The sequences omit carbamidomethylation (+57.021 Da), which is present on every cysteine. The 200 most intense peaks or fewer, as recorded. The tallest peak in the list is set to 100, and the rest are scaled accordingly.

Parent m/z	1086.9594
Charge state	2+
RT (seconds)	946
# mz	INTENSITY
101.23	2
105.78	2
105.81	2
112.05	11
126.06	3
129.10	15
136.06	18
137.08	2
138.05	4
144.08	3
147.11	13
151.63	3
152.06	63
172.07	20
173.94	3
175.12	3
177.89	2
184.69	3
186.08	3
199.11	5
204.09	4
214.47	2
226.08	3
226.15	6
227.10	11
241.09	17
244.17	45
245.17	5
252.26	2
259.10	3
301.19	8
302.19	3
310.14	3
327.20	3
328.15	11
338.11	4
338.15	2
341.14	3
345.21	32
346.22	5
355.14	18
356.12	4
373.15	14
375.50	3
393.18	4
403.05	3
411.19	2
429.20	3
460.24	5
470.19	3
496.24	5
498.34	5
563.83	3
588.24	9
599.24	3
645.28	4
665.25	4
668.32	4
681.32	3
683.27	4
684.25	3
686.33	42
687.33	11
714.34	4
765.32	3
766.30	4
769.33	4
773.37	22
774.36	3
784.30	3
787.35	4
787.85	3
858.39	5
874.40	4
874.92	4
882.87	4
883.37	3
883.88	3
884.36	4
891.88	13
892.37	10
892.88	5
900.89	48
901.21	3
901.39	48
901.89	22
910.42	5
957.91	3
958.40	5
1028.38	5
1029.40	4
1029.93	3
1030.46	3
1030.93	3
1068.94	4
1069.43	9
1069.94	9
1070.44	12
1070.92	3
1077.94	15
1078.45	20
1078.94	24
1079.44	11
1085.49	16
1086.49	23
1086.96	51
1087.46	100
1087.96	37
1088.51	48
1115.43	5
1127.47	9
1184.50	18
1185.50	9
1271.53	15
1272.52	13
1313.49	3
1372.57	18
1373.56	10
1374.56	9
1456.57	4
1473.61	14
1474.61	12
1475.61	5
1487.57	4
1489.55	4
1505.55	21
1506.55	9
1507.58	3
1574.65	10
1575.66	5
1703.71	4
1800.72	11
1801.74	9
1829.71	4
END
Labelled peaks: y1-H2O (129.10), a2 (144.08), y1 (147.11), b2 (172.07), int. TP (199.11), y2-H2O (226.15), int. PE (227.10), b3-H2O (241.09), y2 (244.17), y2 isotope (245.17), b3 (259.10), int. PET-H2O (310.14), y3-H2O (327.20), int. PET (328.15), int. NPE (341.14), y3 (345.21), y3 isotope (346.22), b4-H2O (355.14), b4-NH3 (356.12), b4 (373.15), int. PETT (429.20), y4 (460.24), b5 (470.19), b6 (599.24), y6-H2O (668.32), b7-NH3 (683.27), y6 (686.33), y6 isotope (687.33), y7 (773.37), b8-NH3 (784.30), b9-H2O (884.36), y17-H2O^2 (891.88), y17-H2O^2 isotope (892.37), y17^2 (900.89), y17^2 isotope (901.39), y17^2 2nd isotope (901.89), y8 (910.42), y18^2 (957.91), b11-NH3 (1029.40), y20^2 (1029.93), precursor-H2O^2 (1077.94), precursor-H2O^2 isotope (1078.45), precursor-H2O^2 2nd isotope (1078.94), precursor-H2O^2 3rd isotope (1079.44), precursor^2 (1086.96), precursor^2 isotope (1087.46), precursor^2 2nd isotope (1087.96), y10 (1127.47), y11 (1184.50), y11 isotope (1185.50), y12 (1271.53), y13 (1372.57), y14 (1473.61), y14 isotope (1474.61), y14 2nd isotope (1475.61), b15 (1487.57), y15 (1574.65), y15 isotope (1575.66), y16 (1703.71)
Suggested sequence: NGSNPETTTSGGCHSPEDTPK (near certain)
Calculated monoisotopic mass: 2171.9026 Da
Bond coverage: 18 of 20
Stretches of unproven order: G12-C13, P16-E17

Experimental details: Sample species: Homo sapiens. Recorded for this sample: run type: fraction series; strain: HCCLM3; material: cells; health: hepatocellular carcinoma; method: Q Exactive, data-dependent LC-MS/MS. Fragmentation used: HCD.